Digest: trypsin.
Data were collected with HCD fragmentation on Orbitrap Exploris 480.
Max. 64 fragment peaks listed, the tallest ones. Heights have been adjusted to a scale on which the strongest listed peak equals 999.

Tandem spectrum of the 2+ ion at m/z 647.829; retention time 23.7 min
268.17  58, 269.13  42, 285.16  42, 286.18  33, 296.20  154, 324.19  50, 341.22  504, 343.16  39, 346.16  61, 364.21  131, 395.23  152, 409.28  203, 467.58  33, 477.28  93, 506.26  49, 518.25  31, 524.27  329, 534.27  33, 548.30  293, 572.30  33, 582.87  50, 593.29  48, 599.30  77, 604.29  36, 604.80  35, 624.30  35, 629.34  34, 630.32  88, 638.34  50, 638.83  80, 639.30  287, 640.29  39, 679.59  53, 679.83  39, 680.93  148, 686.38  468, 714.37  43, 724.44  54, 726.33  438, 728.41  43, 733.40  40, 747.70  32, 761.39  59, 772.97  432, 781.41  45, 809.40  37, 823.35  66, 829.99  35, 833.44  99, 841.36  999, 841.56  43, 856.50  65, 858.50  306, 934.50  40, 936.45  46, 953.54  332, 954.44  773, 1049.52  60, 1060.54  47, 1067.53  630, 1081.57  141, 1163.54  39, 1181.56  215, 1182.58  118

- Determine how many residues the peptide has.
  It contains 11 residues.

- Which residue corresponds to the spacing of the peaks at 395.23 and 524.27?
  Delta = 129.04; match: glutamate (E) (residue mass 129.04).

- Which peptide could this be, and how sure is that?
  INLLDSN(deam)EFTK (near certain)

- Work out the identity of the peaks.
  324.19 = b3-NH3; 341.22 = b3; 395.23 = y3; 506.26 = y4-H2O; 524.27 = y4; 534.27 = y9++; 638.83 = p-H2O++; 639.30 = y5; 726.33 = y6; 823.35 = y7-H2O; 841.36 = y7; 954.44 = y8; 1049.52 = y9-H2O; 1067.53 = y9; 1181.56 = y10

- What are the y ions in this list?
  y3, y4, y5, y6, y7, y8, y9 and y10.

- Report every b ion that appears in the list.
  b3.